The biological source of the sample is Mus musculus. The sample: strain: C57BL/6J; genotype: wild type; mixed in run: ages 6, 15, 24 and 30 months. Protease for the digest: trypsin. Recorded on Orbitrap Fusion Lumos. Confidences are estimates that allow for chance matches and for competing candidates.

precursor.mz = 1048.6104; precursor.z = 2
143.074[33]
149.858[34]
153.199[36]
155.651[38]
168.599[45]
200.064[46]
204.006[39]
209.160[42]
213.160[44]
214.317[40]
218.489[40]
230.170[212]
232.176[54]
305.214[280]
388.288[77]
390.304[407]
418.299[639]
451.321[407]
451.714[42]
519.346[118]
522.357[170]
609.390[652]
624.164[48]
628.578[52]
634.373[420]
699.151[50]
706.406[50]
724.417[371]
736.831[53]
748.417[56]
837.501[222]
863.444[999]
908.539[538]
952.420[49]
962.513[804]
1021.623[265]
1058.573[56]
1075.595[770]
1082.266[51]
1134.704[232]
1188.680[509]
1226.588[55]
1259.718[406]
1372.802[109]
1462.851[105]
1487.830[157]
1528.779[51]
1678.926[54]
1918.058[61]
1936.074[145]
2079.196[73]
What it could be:
1) (+304.21)-ITDNDVLIAIDSAK(+304.21) - 99%
Modified residues: a TMTpro tag on the N-terminus and a TMTpro tag on K14; Molecular formula: C80[13C]14H160N18[15N]4O30; Intensity explained: 86%; Backbone bonds with an ion: 13 of 13; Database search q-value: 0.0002; Protein match: Apolipoprotein B-100 (Apob, E9Q414)
Assigned peaks: VL internal (213.160) | cleaved tag (305.214) | a_1 (390.304) | b_1 (418.299) | y_1 (451.321) | b_2 (519.346) | y_2 (522.357) | y_3 (609.390) | b_3 (634.373) | y_4-H2O (706.406) | y_4 (724.417) | b_4 (748.417) | y_5 (837.501) | b_5 (863.444) | y_6 (908.539) | b_6 (962.513) | y_7 (1021.623) | b_7-NH3 (1058.573) | b_7 (1075.595) | y_8 (1134.704) | b_8 (1188.680) | b_9 (1259.718) | b_10 (1372.802) | y_11 (1462.851) | b_11 (1487.830) | y_13 (1678.926)